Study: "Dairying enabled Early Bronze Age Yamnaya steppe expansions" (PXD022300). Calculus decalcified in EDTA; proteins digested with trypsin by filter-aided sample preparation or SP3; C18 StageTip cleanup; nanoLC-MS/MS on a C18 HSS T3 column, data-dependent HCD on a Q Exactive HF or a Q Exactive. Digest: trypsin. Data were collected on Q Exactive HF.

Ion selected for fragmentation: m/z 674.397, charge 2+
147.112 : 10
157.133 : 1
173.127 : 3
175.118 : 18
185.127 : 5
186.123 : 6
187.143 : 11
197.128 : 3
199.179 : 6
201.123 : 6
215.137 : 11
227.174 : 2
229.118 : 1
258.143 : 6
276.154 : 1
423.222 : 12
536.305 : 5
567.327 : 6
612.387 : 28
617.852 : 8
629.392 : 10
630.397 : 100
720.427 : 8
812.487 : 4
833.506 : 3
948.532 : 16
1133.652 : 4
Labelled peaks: 147.11 -> y1 +K, 276.15 -> y2 +E, 423.22 -> y3 +F, 536.31 -> y4 +I, 720.43 -> y6 +AL, 833.51 -> y7 +I, 948.53 -> y8 +N(deam), 1133.65 -> y10 +GK, 567.33 -> y10^2+, 617.85 -> y11^2+ +T, 215.14 -> b2 +LT, 812.49 -> b8, 258.14 -> y2-18, 197.13 -> b2-18, 187.14 -> a2
Peptide call: LTGKN(deam)IALIFEK, 0.95
Share of listed intensity explained: 37%
Observed mass: 1346.779 Da
Order not fixed by the main ion series: G3-K4, A7-L8